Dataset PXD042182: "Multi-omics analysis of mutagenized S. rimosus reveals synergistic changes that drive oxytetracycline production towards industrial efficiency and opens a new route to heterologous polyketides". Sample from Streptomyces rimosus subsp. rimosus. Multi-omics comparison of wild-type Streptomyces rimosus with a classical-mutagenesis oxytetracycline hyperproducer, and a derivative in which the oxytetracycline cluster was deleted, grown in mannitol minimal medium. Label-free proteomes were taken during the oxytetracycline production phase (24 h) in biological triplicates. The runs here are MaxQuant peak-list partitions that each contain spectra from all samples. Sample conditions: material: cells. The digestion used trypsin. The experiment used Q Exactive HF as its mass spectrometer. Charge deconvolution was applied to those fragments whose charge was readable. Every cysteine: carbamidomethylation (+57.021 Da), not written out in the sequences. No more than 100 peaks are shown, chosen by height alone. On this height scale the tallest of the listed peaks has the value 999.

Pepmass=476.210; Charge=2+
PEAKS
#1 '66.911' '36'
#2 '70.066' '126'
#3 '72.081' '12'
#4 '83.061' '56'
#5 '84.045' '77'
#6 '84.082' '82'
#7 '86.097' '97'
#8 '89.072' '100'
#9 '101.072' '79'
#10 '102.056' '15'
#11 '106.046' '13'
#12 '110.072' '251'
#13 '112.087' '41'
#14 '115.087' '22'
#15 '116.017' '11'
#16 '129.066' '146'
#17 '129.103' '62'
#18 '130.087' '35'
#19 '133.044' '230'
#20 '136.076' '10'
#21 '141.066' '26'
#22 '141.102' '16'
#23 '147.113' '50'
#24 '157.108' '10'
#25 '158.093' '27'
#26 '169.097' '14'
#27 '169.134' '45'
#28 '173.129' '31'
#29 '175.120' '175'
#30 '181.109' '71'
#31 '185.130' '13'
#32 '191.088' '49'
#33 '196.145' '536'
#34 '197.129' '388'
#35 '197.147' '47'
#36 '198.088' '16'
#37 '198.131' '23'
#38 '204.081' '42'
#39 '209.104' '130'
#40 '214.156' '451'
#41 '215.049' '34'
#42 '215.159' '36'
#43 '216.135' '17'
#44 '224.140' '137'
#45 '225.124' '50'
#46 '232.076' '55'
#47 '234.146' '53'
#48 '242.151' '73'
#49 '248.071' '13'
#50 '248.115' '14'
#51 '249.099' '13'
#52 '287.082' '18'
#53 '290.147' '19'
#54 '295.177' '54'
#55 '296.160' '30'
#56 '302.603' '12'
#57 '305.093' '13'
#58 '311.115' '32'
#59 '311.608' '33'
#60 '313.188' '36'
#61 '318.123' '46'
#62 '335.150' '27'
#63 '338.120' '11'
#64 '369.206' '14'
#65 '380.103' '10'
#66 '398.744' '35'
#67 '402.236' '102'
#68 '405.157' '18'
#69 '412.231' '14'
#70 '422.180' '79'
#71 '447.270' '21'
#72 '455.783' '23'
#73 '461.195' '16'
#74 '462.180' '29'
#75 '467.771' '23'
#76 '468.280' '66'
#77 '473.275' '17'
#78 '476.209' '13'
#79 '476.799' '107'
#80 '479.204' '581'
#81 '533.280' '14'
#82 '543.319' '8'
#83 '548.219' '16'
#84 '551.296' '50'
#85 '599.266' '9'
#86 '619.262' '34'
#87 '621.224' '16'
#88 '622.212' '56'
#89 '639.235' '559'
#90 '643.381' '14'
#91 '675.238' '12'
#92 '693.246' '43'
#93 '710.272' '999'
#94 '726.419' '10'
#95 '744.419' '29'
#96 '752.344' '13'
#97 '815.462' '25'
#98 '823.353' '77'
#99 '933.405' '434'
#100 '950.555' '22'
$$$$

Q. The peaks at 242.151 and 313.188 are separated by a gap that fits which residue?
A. The two peaks differ by 71.037; this matches alanine (A), residue mass 71.037.

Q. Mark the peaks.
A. 175.120 y1 +R; 335.150 y2 +C; 422.180 y3 +S; 479.204 y4 +G; 639.235 y5 +C; 710.272 y6 +A; 823.353 y7 +I; 242.151 b2 +QI; 313.188 b3 +A; 157.108 y1-H2O; 158.093 y1-NH3; 318.123 y2-NH3; 405.157 y3-NH3; 461.195 y4-H2O; 462.180 y4-NH3; 621.224 y5-H2O; 622.212 y5-NH3; 311.115 y5-H2O++; 311.608 y5-NH3++; 693.246 y6-NH3; 224.140 b2-H2O; 225.124 b2-NH3; 295.177 b3-H2O; 296.160 b3-NH3; 599.266 b6-H2O; 101.072 a1; 214.156 a2; 476.209 p++; 185.130 int(IA); 204.081 int(AC-CO); 232.076 int(AC); 248.071 int(SC); 287.082 int(CGS-H2O); 305.093 int(CGS); 84.045 Q-NH3 immonium; 86.097 L/I immonium; 112.087 R-NH3 immonium; 133.044 C(cam) immonium; 215.159 a2 M+1

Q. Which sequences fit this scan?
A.
  QIACGSCR (very strong)

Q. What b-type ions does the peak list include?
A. b2 and b3.